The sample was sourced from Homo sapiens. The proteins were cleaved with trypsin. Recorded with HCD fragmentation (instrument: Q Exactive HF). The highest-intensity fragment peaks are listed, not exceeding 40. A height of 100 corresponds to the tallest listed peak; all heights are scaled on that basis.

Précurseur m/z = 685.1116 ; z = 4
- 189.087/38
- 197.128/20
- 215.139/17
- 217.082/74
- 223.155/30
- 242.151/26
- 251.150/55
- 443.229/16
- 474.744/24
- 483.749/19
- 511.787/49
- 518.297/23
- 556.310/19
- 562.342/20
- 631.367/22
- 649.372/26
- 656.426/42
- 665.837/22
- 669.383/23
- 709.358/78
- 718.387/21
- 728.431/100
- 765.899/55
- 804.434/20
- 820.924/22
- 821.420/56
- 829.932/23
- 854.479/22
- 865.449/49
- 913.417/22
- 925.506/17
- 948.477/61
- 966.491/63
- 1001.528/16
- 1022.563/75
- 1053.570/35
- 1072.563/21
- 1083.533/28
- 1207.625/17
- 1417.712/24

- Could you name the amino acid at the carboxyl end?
  The residue is lysine (K).

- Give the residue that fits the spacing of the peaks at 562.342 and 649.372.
  That is a gap of 87.030, so it matches serine (S) (residue mass 87.032).

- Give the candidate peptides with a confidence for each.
  HLPTISSETLQLSNYSTHPIGNLSK 99%

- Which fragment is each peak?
  int(ST) = 189.087, int(TI-H2O) = 197.128, int(TI) = 215.139, int(SE) = 217.082, a2 = 223.155, int(LQ) = 242.151, b2 = 251.150, b9-H2O++ = 474.744, b9++ = 483.749, y5 = 518.297, b5 = 562.342, y6 = 631.367, b6 = 649.372, y12++ = 665.837, y13++ = 709.358, b7-H2O = 718.387, y7 = 728.431, y14++ = 765.899, y15-H2O++ = 820.924, y15-NH3++ = 821.420, y15++ = 829.932, b8 = 865.449, b9-H2O = 948.477, b9 = 966.491, y18++ = 1001.528, y10 = 1053.570, b11 = 1207.625, y13 = 1417.712

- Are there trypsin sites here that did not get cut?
  No.